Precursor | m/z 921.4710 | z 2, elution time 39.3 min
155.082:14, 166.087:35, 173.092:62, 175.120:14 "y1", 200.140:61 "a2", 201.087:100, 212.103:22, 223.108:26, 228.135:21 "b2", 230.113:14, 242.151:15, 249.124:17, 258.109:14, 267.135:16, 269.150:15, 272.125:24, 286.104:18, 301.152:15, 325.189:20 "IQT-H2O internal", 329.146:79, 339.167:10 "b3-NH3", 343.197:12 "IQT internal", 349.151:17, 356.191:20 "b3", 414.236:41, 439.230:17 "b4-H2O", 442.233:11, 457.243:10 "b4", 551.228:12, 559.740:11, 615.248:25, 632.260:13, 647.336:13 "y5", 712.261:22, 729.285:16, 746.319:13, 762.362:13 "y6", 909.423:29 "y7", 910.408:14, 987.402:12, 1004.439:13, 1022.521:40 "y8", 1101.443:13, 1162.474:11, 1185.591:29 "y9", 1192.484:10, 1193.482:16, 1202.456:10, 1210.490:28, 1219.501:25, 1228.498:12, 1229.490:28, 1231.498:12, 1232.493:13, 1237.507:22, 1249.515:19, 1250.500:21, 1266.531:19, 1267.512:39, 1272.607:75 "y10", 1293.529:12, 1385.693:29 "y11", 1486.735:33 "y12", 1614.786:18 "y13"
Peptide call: NIQTLSYLFDEETIR
Confidence: 99%
Modified residues: none
Theoretical neutral mass: 1840.9207 Da
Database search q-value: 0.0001
Precursor neutral mass: 1840.927 Da

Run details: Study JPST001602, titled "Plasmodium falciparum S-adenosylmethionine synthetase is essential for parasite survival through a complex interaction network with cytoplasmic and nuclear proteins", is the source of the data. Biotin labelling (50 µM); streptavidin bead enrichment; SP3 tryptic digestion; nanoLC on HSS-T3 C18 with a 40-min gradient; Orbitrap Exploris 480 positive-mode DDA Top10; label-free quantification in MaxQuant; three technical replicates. enzyme=trypsin. The data were collected using HCD fragmentation.